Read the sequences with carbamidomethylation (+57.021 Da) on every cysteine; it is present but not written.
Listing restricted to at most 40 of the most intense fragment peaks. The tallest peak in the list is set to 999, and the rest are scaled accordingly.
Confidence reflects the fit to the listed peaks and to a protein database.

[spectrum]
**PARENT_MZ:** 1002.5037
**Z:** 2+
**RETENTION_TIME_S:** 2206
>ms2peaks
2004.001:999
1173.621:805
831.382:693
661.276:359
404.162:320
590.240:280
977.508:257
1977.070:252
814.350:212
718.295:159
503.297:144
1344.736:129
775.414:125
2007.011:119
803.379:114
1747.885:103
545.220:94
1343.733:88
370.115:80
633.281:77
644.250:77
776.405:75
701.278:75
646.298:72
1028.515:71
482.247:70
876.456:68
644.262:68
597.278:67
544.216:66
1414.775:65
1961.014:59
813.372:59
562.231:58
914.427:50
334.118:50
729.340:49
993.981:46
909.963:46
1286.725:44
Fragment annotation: 503.297 = y4, 775.414 = y7 +SGQ, 876.456 = y8 +T, 977.508 = y9 +T, 1173.621 = y11 +PV, 1286.725 = y12 +L, 1343.733 = y13 +G, 1414.775 = y14 +A, 1747.885 = y16 +M[Oxidation]W, 909.963 = y17²⁺ +A, 404.162 = b4, 590.240 = b5 +W, 661.276 = b6 +A, 718.295 = b7 +G, 831.382 = b8 +L, 597.278 = b6-CH4SO, 644.250 = b6-NH3, 701.278 = b7-NH3, 813.372 = b8-H2O, 814.350 = b8-NH3, 633.281 = a6, 993.981 = precursor-NH3²⁺, 2004.001 = precursor, 1344.736 = y13 13C
Best candidate: NAAM[Oxidation]WAGLPVTTSGQTINR (99%)
Formula: C85H138N26O28S | Calculated mass: 2002.9895 Da | Precursor error: +1.7 ppm | Matched intensity: 80% | Bonds covered: 11 of 18 | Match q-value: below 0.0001 | Protein match: acetyl-CoA C-acyltransferase (CCNA_03575, A0A0H3CFB3) | Protein positions: 70-88 | Taxon: Caulobacter vibrioides | Measured neutral mass: 2002.993 Da | Order not shown by the fragments: N1-A2, P9-V10, S13-Q15, T16-R19

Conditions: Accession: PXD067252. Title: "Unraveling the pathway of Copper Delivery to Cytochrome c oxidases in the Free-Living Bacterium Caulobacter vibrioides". Organism(s): Caulobacter vibrioides NA1000. Recorded for this sample: strain: NA1000; material: whole cells. Digestion enzyme: trypsin. The instrument used was timsTOF Pro.